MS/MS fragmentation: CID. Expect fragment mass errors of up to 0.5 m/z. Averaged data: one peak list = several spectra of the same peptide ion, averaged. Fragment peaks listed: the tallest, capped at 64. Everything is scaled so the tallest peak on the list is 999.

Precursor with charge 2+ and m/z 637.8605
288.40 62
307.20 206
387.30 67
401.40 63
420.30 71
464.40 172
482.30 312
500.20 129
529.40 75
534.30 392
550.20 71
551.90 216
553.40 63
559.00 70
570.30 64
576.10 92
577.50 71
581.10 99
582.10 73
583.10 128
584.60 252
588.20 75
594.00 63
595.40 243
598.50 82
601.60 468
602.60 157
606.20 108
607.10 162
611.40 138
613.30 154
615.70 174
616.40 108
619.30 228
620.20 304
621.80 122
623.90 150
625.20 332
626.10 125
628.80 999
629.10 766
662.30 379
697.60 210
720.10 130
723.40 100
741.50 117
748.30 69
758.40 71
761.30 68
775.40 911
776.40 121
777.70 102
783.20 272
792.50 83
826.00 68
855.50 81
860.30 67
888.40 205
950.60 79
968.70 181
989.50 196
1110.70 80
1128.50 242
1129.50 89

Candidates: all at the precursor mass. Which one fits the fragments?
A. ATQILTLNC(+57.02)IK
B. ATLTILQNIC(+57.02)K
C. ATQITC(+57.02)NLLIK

Best fit: B
How many b and y ions match? 9 for A, 16 for B and 3 for C.

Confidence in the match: very high
Ion assignments: 307.20 is y2; 387.30 is b4; 420.30 is y3; 482.30 is b5-H2O; 500.20 is b5; 534.30 is y4; 551.90 is y9(2+); 595.40 is b6-H2O; 613.30 is b6; 628.80 is prec-H2O(2+); 662.30 is y5; 723.40 is b7-H2O; 741.50 is b7; 758.40 is y6-NH3; 775.40 is y6; 776.40 is y6+i; 855.50 is b8; 888.40 is y7; 950.60 is b9-H2O; 968.70 is b9; 989.50 is y8; 1110.70 is b10-H2O; 1128.50 is b10; 1129.50 is b10+i